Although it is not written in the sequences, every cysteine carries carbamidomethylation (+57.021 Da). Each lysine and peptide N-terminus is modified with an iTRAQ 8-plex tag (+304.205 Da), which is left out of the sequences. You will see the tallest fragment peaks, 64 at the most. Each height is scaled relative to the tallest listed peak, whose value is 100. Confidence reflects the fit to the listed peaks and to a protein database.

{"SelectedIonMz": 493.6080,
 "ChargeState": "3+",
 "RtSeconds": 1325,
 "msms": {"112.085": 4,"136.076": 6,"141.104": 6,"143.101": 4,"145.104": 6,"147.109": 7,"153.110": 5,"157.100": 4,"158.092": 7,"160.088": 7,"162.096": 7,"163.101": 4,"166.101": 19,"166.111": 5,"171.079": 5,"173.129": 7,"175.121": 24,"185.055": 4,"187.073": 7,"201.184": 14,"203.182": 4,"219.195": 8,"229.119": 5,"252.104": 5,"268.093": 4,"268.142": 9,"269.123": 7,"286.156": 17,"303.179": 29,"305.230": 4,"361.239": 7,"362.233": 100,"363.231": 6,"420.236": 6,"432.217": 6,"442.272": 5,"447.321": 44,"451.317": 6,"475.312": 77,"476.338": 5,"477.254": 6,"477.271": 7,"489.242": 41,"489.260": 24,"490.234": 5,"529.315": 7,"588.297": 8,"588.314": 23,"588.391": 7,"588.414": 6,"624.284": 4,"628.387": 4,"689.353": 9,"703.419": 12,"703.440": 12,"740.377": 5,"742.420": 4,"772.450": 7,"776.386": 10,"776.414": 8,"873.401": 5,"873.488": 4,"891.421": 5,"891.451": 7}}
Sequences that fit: {"GIIDSTVGEQR": 0.99}
Modified residues: only the fixed ones
Calculated mass: 1477.8043 Da
Precursor error: -1.5 ppm
Intensity explained: 59%
Bonds covered: 10 of 10
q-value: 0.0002
From protein: Calcium-transporting ATPase (ATP2B4, A0ABI7YRU4)
Precursor neutral mass: 1477.802 Da
Stretches of unproven order: none
Assignments: 362.233 [b1], 475.312 [b2], 447.321 [a2], 489.242 [y4], 303.179 [y2], 175.121 [y1], 588.314 [y5], 286.156 [y2-NH3], 703.419 [b4], 776.386 [y7], 689.353 [y6], 588.391 [b3], 158.092 [y1-NH3], 772.450 [b5-H2O], 432.217 [y3], 229.119 [int(ID)], 891.421 [y8], 873.401 [y8-H2O], 873.488 [b6-H2O], 112.085 [imm R-NH3]

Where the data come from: The sample analysed here came from Felis catus. Sample conditions: time: 7 days post-infection. The digest was prepared with trypsin. Data were collected on TripleTOF 5600.